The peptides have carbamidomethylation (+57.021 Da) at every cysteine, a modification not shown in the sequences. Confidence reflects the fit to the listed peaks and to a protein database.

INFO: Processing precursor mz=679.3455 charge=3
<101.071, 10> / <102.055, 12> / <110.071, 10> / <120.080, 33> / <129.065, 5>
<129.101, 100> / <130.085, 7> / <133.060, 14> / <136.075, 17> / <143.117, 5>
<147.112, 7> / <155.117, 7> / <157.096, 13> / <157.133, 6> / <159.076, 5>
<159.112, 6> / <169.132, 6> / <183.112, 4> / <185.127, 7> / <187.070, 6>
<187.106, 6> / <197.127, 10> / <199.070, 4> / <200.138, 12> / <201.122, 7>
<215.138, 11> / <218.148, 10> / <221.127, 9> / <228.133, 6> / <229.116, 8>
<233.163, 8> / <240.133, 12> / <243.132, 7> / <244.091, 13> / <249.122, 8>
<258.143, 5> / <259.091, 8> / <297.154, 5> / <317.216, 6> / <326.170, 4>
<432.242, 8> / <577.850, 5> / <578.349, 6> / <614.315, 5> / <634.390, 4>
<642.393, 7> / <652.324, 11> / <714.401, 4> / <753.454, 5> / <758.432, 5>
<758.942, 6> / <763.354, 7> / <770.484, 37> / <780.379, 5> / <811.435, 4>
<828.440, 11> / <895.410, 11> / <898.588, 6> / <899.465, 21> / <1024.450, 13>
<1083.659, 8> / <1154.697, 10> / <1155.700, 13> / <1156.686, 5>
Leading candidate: VSVKDIADAIEDQGYDVAK
Confidence: confident, 99%
Mods: none | Formula: C88H142N22O33 | Precursor error: +1.8 ppm | Explained intensity: 40% | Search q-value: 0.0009 | Source protein: Copper chaperone CopZ (copZ, O32221) | Location: 51-69 | Precursor neutral mass: 2035.015 Da | Residues the ladder does not order: V1-S2, V3-D8, A9-I10, G14-Y15
Annotation:
<101.071, 10> <imm(Q)> / <102.055, 12> <imm(E)> / <110.071, 10> <unassigned> / <120.080, 33> <unassigned> / <129.065, 5> <unassigned>
<129.101, 100> <y1-H2O> / <130.085, 7> <y1-NH3> / <133.060, 14> <unassigned> / <136.075, 17> <imm(Y)> / <143.117, 5> <unassigned>
<147.112, 7> <y1> / <155.117, 7> <unassigned> / <157.096, 13> <unassigned> / <157.133, 6> <unassigned> / <159.076, 5> <unassigned>
<159.112, 6> <y3++> / <169.132, 6> <unassigned> / <183.112, 4> <unassigned> / <185.127, 7> <unassigned> / <187.070, 6> <unassigned>
<187.106, 6> <b2> / <197.127, 10> <unassigned> / <199.070, 4> <unassigned> / <200.138, 12> <y2-H2O> / <201.122, 7> <y2-NH3>
<215.138, 11> <unassigned> / <218.148, 10> <y2> / <221.127, 9> <unassigned> / <228.133, 6> <unassigned> / <229.116, 8> <unassigned>
<233.163, 8> <unassigned> / <240.133, 12> <unassigned> / <243.132, 7> <unassigned> / <244.091, 13> <unassigned> / <249.122, 8> <unassigned>
<258.143, 5> <unassigned> / <259.091, 8> <unassigned> / <297.154, 5> <unassigned> / <317.216, 6> <y3> / <326.170, 4> <unassigned>
<432.242, 8> <y4> / <577.850, 5> <unassigned> / <578.349, 6> <unassigned> / <614.315, 5> <unassigned> / <634.390, 4> <unassigned>
<642.393, 7> <unassigned> / <652.324, 11> <y6> / <714.401, 4> <unassigned> / <753.454, 5> <unassigned> / <758.432, 5> <unassigned>
<758.942, 6> <unassigned> / <763.354, 7> <y7-NH3> / <770.484, 37> <unassigned> / <780.379, 5> <y7> / <811.435, 4> <unassigned>
<828.440, 11> <b8> / <895.410, 11> <y8> / <898.588, 6> <unassigned> / <899.465, 21> <unassigned> / <1024.450, 13> <y9>
<1083.659, 8> <unassigned> / <1154.697, 10> <unassigned> / <1155.700, 13> <unassigned> / <1156.686, 5> <unassigned>

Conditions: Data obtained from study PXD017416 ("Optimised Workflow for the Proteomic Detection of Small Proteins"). Organism: Bacillus subtilis subsp. subtilis str. 168. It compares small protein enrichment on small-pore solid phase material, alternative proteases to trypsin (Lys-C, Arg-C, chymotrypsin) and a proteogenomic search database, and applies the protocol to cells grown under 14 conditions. Conditions of this sample: strain: 168 trp+; material: cells (intracellular proteins); extract: Lys-C digest; method: Q Exactive, HCD. Peptides were generated by digestion with trypsin. Fragmentation = HCD.